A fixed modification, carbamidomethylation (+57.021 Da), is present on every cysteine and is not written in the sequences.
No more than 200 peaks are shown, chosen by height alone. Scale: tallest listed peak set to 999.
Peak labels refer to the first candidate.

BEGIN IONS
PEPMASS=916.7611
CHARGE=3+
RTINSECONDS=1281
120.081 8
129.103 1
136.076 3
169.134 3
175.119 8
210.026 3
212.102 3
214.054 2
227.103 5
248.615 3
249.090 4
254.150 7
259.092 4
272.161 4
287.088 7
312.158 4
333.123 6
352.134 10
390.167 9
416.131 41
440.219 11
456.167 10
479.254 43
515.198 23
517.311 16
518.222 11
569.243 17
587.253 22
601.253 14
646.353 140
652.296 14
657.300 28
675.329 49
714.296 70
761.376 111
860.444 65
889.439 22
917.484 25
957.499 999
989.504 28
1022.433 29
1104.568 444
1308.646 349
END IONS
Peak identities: 120.081 imm(F) | 136.076 imm(Y) | 175.119 y1 | 227.103 int(PE) | 249.090 int(TM[+15.9949]) | 254.150 b3-H2O | 272.161 b3 | 312.158 int(PVD) | 333.123 int(ANM[+15.9949]) | 352.134 int(M[+15.9949]GF) | 390.167 int(PEY) | 440.219 b5-NH3 | 479.254 y8++ | 517.311 y4 | 518.222 int(PEYGA) | 587.253 b6-NH3 | 646.353 y5 | 657.300 b7-H2O | 761.376 y6 | 860.444 y7 | 957.499 y8 | 1104.568 y9 | 1308.646 y11
Rank 1: ATVANM[+15.9949]APEYGATM[+15.9949]GFFPVDEQTLR (prob. 90%)
PTMs: oxidation on M6 and oxidation on M14 | Elemental formula: C120H182N30O40S2 | Backbone bonds with an ion: 9 of 24 | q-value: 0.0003 | From protein: aconitate hydratase (BN1205_067770, B9Q836) | Position in protein: 453-477 | Protein's organism: Toxoplasma gondii

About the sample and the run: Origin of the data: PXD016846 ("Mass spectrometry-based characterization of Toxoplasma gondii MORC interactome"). The study's record names Toxoplasma gondii RH and Toxoplasma gondii PRU. The enzyme used for digestion was trypsin.